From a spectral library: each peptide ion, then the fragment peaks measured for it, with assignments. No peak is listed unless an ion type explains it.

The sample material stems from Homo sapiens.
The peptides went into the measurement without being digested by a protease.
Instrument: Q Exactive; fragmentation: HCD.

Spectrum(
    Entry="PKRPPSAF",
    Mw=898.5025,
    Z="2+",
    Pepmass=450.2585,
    ions=[(120.0806,63,"Imm-F"),(166.0861,100,"y_1"),(226.1549,14,"b_2"),(237.1232,23,"y_2"),(332.2004,20,"b_6++"),(358.7136,16,"b_7-H2O++"),(367.7189,67,"b_7++"),(382.2560,27,"b_3"),(401.7321,11,"y_7++"),(518.2601,34,"y_5"),(645.3826,28,"b_6-H2O"),(674.3616,74,"y_6"),(706.4354,27,"a_7"),(734.4301,53,"b_7"),(802.4565,92,"y_7")]
)
Confidence: 98%

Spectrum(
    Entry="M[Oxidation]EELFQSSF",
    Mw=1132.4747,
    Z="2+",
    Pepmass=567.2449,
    ions=[(120.0805,100,"Imm-F"),(147.0760,6,"internal SS-CO"),(166.0860,76,"y_1"),(175.0711,11,"internal SS"),(198.0870,7,"internal QS-H2O"),(216.0976,6,"internal QS"),(253.1180,25,"y_2"),(276.1343,6,"internal FQ"),(277.0848,16,"b_2"),(406.1269,24,"b_3"),(519.2102,27,"b_4"),(638.2840,5,"a_5"),(666.2787,11,"b_5")]
)
Confidence: 99%